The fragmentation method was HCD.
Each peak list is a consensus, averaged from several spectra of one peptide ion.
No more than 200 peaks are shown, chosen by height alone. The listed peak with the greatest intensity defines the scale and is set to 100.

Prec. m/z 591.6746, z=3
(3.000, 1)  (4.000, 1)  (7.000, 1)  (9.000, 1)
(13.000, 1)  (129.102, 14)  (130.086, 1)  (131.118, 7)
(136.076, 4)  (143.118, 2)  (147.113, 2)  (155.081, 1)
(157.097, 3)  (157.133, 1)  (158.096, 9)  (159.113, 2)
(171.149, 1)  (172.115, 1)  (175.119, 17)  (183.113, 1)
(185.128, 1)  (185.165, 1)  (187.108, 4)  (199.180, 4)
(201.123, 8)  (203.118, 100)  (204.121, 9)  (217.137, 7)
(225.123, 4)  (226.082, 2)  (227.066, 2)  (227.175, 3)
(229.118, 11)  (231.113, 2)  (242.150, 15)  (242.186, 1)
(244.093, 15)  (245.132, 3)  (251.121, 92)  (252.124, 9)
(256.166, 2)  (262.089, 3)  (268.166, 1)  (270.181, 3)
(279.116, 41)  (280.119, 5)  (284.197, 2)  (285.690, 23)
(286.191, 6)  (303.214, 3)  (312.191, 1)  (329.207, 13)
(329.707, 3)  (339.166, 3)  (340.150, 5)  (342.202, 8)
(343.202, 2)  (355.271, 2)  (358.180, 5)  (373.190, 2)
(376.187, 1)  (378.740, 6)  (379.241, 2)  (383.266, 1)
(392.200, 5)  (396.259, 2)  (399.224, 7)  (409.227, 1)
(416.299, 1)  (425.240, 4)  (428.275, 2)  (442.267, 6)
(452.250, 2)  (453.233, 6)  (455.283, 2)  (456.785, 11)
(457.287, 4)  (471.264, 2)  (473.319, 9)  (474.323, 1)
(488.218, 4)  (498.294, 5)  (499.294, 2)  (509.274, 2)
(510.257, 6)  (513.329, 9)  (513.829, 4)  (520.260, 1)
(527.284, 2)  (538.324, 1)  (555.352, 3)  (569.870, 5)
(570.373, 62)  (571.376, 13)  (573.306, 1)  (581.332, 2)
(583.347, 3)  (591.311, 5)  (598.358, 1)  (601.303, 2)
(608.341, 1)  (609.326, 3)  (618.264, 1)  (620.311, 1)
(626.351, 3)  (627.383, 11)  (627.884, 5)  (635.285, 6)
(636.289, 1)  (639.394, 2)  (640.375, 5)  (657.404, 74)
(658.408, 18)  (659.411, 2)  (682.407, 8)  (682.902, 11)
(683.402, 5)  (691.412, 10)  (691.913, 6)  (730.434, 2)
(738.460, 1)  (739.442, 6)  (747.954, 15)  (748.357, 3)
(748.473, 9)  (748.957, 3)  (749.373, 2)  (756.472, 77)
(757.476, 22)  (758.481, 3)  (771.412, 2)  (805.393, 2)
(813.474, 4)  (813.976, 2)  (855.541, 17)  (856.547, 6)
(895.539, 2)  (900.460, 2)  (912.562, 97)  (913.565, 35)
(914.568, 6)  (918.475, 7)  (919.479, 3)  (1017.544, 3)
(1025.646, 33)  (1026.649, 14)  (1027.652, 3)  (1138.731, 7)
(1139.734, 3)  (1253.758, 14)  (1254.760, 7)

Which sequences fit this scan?
FMLQDLLGVVSPGLKR
Conf.: 0.99
Lower-ranked matches: -

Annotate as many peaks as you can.
175.119 (y1); 303.214 (y2); 416.299 (y3); 473.319 (y4); 570.373 (y5); 285.690 (y5^2+); 657.404 (y6); 329.207 (y6^2+); 756.472 (y7); 378.740 (y7^2+); 855.541 (y8); 428.275 (y8^2+); 912.562 (y9); 456.785 (y9^2+); 1025.646 (y10); 513.329 (y10^2+); 1138.731 (y11); 569.870 (y11^2+); 1253.758 (y12); 627.383 (y12^2+); 691.412 (y13^2+); 747.954 (y14^2+); 813.474 (y15^2+); 279.116 (b2); 392.200 (b3); 520.260 (b4); 635.285 (b5); 918.475 (b8); 1017.544 (b9); 639.394 (y6-18); 640.375 (y6-17); 738.460 (y7-18); 739.442 (y7-17); 895.539 (y9-17); 682.407 (y13-18^2+); 682.902 (y13-17^2+); 618.264 (b5-17); 900.460 (b8-18); 251.121 (a2); 129.102 (internal-GV-28); 155.081 (internal-PG); 157.097 (internal-GV); 159.113 (internal-VS-28); 187.108 (internal-VS); 199.180 (internal-LL-28); 201.123 (internal-DL-28); 217.137 (internal-ML-28); 227.175 (internal-LL); 229.118 (internal-DL); 242.150 (internal-LQ); 242.186 (internal-LK); 244.093 (internal-QD); 245.132 (internal-ML); 256.166 (internal-GVV); 268.166 (internal-PGL); 270.181 (internal-LGV); 284.197 (internal-LLG); 342.202 (internal-DLL); 343.202 (internal-GVVS); 373.190 (internal-MLQ); 383.266 (internal-LLGV); 396.259 (internal-PGLK); 399.224 (internal-DLLG); 488.218 (internal-MLQD); 252.124 (a2 13C); 280.119 (b2 13C); 286.191 (y5^2+ 13C); 329.707 (y6^2+ 13C); 379.241 (y7^2+ 13C); 457.287 (y9^2+ 13C); 474.323 (y4 13C); 513.829 (y10^2+ 13C); 571.376 (y5 13C); 627.884 (y12^2+ 13C); 636.289 (b5 13C); 658.408 (y6 13C); 659.411 (y6 13C2); 683.402 (y13-17^2+ 13C); 691.913 (y13^2+ 13C); 757.476 (y7 13C); 758.481 (y7 13C2); 813.976 (y15^2+ 13C); 856.547 (y8 13C); 913.565 (y9 13C); 914.568 (y9 13C2); 919.479 (b8 13C); 1026.649 (y10 13C); 1027.652 (y10 13C2); 1139.734 (y11 13C); 1254.760 (y12 13C)

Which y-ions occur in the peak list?
y1, y2, y3, y4, y5, y6, y7, y8, y9, y10, y11, y12, y13, y14 and y15.

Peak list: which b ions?
b2, b3, b4, b5, b8 and b9.